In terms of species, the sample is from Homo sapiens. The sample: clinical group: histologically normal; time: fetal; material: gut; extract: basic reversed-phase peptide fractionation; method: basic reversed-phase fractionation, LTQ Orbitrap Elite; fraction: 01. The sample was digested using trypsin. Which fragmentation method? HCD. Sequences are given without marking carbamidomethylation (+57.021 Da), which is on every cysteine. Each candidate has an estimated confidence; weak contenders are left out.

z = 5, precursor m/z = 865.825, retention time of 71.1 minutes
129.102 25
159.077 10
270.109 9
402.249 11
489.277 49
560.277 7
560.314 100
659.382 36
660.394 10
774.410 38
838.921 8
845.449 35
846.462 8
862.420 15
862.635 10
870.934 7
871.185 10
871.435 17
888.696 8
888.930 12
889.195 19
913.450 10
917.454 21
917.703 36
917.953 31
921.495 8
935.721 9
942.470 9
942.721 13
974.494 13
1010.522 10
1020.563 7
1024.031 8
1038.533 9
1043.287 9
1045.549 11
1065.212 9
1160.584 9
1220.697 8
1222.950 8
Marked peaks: 402.249 -> y3 | 489.277 -> y4 | 560.314 -> y5 | 659.382 -> y6 | 774.410 -> y7 | 845.449 -> y8 | 974.494 -> y9 | 159.077 -> b2 | 270.109 -> b3-18 | 862.420 -> precursor-17^5
What it could be:
1) GTEDEVEKYSESVKEAQEKLEQAEKKATDAEADVASLNR (prob. 60%)
Precursor neutral mass: 4324.089 Da